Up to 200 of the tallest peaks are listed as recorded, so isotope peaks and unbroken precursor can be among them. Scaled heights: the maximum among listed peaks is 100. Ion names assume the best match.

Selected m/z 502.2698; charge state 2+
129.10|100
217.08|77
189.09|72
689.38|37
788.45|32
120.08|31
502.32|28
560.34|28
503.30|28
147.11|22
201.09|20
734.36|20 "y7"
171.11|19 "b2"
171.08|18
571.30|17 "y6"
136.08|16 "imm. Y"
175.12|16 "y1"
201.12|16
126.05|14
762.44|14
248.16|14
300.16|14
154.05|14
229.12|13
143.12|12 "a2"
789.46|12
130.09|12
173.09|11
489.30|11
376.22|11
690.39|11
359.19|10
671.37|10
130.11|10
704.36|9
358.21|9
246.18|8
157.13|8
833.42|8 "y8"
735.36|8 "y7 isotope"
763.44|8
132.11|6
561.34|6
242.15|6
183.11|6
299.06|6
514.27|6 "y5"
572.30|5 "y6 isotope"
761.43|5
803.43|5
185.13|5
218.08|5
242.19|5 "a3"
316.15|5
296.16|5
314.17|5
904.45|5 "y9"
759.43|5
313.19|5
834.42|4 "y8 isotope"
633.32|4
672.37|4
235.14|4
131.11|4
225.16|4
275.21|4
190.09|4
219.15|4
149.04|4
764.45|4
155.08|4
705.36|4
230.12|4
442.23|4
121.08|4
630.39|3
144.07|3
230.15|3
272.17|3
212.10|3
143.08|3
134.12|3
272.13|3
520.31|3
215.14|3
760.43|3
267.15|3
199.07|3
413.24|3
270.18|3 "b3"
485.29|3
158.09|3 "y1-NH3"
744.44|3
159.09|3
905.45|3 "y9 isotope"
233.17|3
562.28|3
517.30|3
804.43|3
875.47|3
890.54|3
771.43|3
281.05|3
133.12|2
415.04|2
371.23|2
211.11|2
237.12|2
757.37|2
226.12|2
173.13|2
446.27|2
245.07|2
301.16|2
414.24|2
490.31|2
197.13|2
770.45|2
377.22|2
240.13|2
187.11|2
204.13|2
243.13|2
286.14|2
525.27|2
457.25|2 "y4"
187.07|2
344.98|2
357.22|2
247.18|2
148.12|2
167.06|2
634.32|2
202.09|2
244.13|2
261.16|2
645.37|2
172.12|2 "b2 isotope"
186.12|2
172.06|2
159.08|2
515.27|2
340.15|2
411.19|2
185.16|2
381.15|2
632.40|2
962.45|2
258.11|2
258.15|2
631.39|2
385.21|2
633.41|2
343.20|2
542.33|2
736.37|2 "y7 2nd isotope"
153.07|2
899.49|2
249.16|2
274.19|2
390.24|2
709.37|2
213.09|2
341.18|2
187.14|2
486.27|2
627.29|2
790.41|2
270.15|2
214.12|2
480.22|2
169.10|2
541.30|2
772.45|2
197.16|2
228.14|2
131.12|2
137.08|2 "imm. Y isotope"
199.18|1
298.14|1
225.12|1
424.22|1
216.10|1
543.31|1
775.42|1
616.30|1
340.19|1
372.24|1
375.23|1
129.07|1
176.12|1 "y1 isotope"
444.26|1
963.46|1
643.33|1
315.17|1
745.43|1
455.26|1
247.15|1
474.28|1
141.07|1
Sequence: VAVYGGPANR (0.90)
Backbone bonds with an ion: 7 of 9 | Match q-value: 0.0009 | Order not shown by the fragments: P7-N9
Another precursor seems to contribute: LKEIAAEVK, 2+, precursor 500.81. Ions: y1 147.11, y2 246.18, b3 371.23, y5 517.30, y6 630.39, y7 759.43

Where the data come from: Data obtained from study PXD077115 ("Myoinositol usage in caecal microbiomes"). Origin (species): Gallus gallus. Culture cell pellets washed in PBS, lysed in SDS buffer, SDS-PAGE with in-gel trypsin digestion, C18 stage-tip cleanup; label-free LC-MS/MS on Orbitrap; protein-SIP analysis with Sipros4. Sample conditions: material: enrichment culture cell pellet from caecal digesta; treatment: 13C-labelled myo-inositol, 1 mM; dose: 1 mM; time: 8 hour incubation; medium: anaerobic minimal medium, 39 °C. Protease for the digest: trypsin. Measured on Q Exactive HF (HCD).